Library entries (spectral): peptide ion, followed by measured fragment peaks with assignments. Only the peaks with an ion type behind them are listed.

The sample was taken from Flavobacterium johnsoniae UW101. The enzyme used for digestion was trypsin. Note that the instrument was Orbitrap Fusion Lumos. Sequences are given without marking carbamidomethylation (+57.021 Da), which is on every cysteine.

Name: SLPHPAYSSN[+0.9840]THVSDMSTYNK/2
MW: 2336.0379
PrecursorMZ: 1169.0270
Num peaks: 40
173.128 10 a2+
201.123 8 b2+
207.124 57 internal PH-CO
235.119 100 internal PH
244.128 6 y2-NH3+
261.156 17 y2+
298.175 8 b3+
332.159 5 internal PAY
403.210 8 internal PHPA
407.240 23 a4+
424.220 14 y3+
435.235 47 b4+
525.268 12 y4+
566.268 5 internal PHPAY
603.324 7 b6+
612.299 15 y5+
621.252 10 internal PAYSSN[+0.9840]
743.341 14 y6+
766.390 6 b7+
841.346 7 y7-NH3+
858.365 9 y7+
859.362 11 y15-NH3++
863.379 7 b16++
942.911 5 y17-H2O++
943.405 9 y17-NH3++
945.399 29 y8+
951.914 25 y17++
1044.471 14 y9+
1055.479 17 b10+
1068.969 19 y19++
1181.525 12 y10+
1282.576 34 y11+
1397.599 11 y12+
1484.642 8 y13+
1571.655 13 y14+
1594.712 5 b15+
1734.728 11 y15+
1805.760 7 y16+
1884.816 8 y17-H2O+
1902.822 40 y17+
Match confidence: near certain, 99%

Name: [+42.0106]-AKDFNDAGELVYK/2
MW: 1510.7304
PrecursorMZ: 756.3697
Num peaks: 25
129.102 100 y1-H2O+
130.086 20 y1-NH3+
136.075 28 imm Y
147.112 37 y1+
224.139 24 b2-H2O+
225.122 15 b2-NH3+
242.150 10 b2+
292.164 20 y2-H2O+
310.176 82 y2+
339.166 12 b3-H2O+
357.176 38 b3+
409.245 27 y3+
522.330 22 y4+
651.374 16 y5+
699.846 15 y12++
700.343 20 y12++ isotope
708.392 20 y6+
747.369 16 precursor-H2O++
779.430 43 y7+
894.455 30 y8+
990.415 23 b9+
1008.500 44 y9+
1085.484 12 b10-H2O+
1155.569 42 y10+
1270.591 78 y11+
Match confidence: very likely, 90%

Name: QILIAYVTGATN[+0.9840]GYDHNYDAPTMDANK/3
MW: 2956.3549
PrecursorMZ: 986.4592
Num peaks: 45
199.181 15 internal IL-CO
207.113 12 internal AY-CO
214.155 100 a2+
224.140 29 b2-H2O+
227.176 19 internal IL
235.108 19 internal AY
235.145 13 internal YV-CO
242.150 75 b2+
244.130 10 y2-NH3+
261.156 30 y2+
263.139 8 internal YV
298.213 16 internal LIA
332.194 33 y3+
334.177 8 internal AYV
337.224 43 b3-H2O+
338.208 31 b3-NH3+
348.192 13 internal IAY
355.235 61 b3+
445.176 25 internal PTMD
447.221 27 y4+
450.308 12 b4-H2O+
451.292 26 b4-NH3+
516.214 10 internal PTMDA
521.346 12 b5-H2O+
522.330 25 b5-NH3+
530.201 8 internal YDHN
578.261 10 y5+
630.255 8 internal PTMDAN
684.409 8 b6-H2O+
759.337 11 y7-NH3+
776.362 65 y7+
847.398 56 y8+
856.354 14 y15++
913.869 9 y16++
962.425 17 y9+
1028.420 10 y19++
1070.437 10 y20-NH3++
1078.944 13 y20++
1125.486 22 y10+
1128.478 8 y21++
1239.531 21 y11+
1376.587 18 y12+
1491.612 9 y13+
1711.696 14 y15+
1826.715 13 y16+
Match confidence: near certain, 99%